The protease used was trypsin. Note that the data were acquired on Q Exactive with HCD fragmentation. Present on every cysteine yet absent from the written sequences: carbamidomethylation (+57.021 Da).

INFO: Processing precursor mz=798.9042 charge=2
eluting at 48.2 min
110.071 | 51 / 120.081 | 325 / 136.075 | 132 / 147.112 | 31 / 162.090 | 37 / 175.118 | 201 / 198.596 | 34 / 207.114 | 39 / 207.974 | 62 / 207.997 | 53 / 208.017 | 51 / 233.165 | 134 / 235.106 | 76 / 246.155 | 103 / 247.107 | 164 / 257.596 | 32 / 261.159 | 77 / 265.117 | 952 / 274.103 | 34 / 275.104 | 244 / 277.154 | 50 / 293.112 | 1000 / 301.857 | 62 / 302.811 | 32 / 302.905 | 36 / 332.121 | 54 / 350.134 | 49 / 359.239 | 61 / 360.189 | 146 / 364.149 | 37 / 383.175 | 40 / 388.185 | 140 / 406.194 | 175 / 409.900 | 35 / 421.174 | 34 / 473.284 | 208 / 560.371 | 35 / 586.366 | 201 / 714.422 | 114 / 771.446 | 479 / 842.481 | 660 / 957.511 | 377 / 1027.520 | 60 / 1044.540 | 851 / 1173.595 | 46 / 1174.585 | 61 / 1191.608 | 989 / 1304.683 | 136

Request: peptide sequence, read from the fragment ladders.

Precursor m/z 798.9042 at 2+ works out to 1595.794 Da neutral mass.

Beginning at water plus a proton (19.018), read the y ions from the C-terminus:
y1 175.118: +156.100 = R
y2 246.155: +71.037 = A
y3 359.239: +113.084 = L/I
y4 473.284: +114.045 = N
y5 586.366: +113.082 = L/I
y6 714.422: +128.056 = Q
y7 771.446: +57.024 = G
y8 842.481: +71.035 = A
y9 957.511: +115.030 = D
y10 1044.540: +87.029 = S
y11 1191.608: +147.068 = F
y12 1304.683: +113.075 = L/I
The whole peptide (MH+) lies 292.12 above the last y ion, matching a gap that fits E + Y (order open)

The b-ion series, read from the N-terminus, with a start of 1.007 (one proton):
b2 293.112: +292.105 = a gap that fits E + Y (order open)
b3 406.194: +113.082 = L/I

The steps fix {292.105}LFSDAGQLNLAR, where a mass stands for residues that they leave open. L is written for L/I.

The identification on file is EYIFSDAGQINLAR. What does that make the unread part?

The gap of 292.105 is EY, calculated 292.106.
Peptide mass: 1595.794 Da (calculated).

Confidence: secure
Fragment assignments:
  293.112 b2
  1191.608 y11
  265.117 a2
  1044.540 y10
  842.481 y8
  771.446 y7
  957.511 y9
  120.081 immonium F
  275.104 b2-H2O
  473.284 y4
  586.366 y5
  175.118 y1
  406.194 b3
  388.185 b3-H2O
  1304.683 y12
  233.165 int(IF-CO)
  136.075 immonium Y
  714.422 y6
  246.155 y2
  261.159 int(IF)
  235.106 int(FS)
  359.239 y3
  1174.585 y11-NH3
  1027.520 y10-NH3
  332.121 int(FSD-H2O)
  277.154 int(YI)
  350.134 int(FSD)
  1173.595 y11-H2O
  421.174 int(FSDA)
  274.103 int(SDA)